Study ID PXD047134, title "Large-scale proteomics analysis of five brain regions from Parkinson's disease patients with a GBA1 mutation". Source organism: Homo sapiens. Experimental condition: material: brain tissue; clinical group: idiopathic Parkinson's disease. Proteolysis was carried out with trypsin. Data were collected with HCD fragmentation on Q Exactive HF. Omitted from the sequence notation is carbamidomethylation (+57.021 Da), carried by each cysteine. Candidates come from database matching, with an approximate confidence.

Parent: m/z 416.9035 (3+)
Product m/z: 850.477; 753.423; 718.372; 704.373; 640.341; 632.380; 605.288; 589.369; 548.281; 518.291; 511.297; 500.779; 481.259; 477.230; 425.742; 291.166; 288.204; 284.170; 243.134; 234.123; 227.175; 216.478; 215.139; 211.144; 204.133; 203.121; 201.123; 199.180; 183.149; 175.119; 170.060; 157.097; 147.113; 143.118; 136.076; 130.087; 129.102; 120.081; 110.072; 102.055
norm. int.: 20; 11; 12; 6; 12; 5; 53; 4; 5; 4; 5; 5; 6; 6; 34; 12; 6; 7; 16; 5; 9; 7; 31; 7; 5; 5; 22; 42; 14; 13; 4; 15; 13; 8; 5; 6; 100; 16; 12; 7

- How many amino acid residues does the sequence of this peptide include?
  11 amino acid residues.

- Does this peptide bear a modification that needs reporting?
  Negative.

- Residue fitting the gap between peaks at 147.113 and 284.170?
  The separation is 137.057, consistent with histidine (H) at residue mass 137.059.

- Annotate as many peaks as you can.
  immonium E (102.06), immonium H (110.07), a2+ (129.10), y1-NH3+ (130.09), y1+ (147.11), b2+ (157.10), PL-CO internal (183.15), PL internal (211.14), LE-CO internal (215.14), LE internal (243.13), y2+ (284.17), y7++ (425.74), y8-H2O++ (481.26), y4+ (511.30), y5+ (640.34), PLENLH internal (704.37), y6+ (753.42), y7+ (850.48)

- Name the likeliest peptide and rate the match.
  GVLEPLENLHK, confident

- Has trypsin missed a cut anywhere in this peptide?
  It has none.

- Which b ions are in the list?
  b2.

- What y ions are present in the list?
  y1, y2, y4, y5, y6 and y7.